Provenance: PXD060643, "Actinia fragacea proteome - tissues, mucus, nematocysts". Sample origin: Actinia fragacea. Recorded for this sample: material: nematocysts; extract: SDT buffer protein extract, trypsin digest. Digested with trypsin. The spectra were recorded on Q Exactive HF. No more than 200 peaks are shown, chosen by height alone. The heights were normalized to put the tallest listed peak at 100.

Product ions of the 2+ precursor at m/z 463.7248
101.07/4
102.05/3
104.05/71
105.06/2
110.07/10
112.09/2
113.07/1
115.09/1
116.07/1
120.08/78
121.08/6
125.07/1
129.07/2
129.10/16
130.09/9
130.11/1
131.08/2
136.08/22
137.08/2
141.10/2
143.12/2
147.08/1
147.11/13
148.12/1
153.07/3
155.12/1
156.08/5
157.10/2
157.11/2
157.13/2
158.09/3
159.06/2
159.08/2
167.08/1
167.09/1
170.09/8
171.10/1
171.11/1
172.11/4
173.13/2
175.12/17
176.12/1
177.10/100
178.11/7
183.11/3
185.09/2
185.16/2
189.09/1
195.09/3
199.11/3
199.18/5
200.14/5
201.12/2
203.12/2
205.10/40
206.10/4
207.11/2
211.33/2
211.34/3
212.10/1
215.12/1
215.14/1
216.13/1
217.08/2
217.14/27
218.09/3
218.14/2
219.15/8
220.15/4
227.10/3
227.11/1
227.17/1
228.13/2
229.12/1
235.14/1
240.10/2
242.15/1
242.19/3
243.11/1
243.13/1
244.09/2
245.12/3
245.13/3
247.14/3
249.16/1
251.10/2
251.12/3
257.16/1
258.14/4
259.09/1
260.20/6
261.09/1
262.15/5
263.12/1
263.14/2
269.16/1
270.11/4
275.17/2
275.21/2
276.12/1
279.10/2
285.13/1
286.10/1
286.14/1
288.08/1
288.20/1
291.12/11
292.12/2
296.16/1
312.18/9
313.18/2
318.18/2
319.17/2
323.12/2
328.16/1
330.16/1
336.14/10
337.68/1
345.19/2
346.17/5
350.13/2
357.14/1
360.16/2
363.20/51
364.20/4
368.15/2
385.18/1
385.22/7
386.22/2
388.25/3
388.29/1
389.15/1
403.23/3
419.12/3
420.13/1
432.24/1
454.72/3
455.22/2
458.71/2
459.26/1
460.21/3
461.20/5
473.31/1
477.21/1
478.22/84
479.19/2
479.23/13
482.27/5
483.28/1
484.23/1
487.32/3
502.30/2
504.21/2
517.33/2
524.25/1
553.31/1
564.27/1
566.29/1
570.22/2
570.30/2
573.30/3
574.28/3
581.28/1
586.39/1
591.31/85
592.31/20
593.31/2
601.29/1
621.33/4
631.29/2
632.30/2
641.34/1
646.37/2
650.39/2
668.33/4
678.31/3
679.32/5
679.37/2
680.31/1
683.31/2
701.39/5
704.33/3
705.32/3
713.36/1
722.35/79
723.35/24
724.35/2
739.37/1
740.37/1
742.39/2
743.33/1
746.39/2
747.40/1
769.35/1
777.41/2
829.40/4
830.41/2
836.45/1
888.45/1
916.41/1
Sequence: GFMIDTSR
Match confidence: near certain
Mods: none; Elemental formula: C39H63N11O13S; Theoretical neutral mass: 925.4328 Da; Mass error: +2.5 ppm; Intensity explained: 67%; Backbone bonds with an ion: 6 of 7; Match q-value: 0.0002; Protein match: Beta-hexosaminidase (LOC116287940, A0A6P8HD84); Order not shown by the fragments: G1-F2
Annotated peaks: y1 = 175.12, y2 = 262.15, y3 = 363.20, y4 = 478.22, y5 = 591.31, y5++ = 296.16, y6 = 722.35, b2 = 205.10, b3 = 336.14, y1-H2O = 157.11, y1-NH3 = 158.09, y2-NH3 = 245.12, y3-H2O = 345.19, y3-NH3 = 346.17, y4-H2O = 460.21, y4-NH3 = 461.20, y5-H2O = 573.30, y5-NH3 = 574.28, y6-H2O = 704.33, y6-NH3 = 705.32, a2 = 177.10, precursor-H2O++ = 454.72, TS internal = 189.09, ID-CO internal = 201.12, DT internal = 217.08, MI-CO internal = 217.14, ID internal = 229.12, MI internal = 245.13, IDT internal = 330.16, MID internal = 360.16, M immonium = 104.05, R-NH3 immonium = 112.09, F immonium = 120.08, M immonium isotope = 105.06, F immonium isotope = 121.08, y1 isotope = 176.12, a2 isotope = 178.11, b2 isotope = 206.10, MI-CO internal isotope = 218.14, y3 isotope = 364.20, precursor-H2O++ isotope = 455.22, y4 isotope = 479.23, y5 isotope = 592.31, y5 2nd isotope = 593.31, y6 isotope = 723.35, y6 2nd isotope = 724.35
Probable second peptide in the scan: NLEQQMEELKK, charge 3, m/z 463.91; its peaks: y1 = 147.11, b2 = 228.13, y2 = 275.21, y3 = 388.29, y4 = 517.33, y5 = 646.37, y6 = 777.41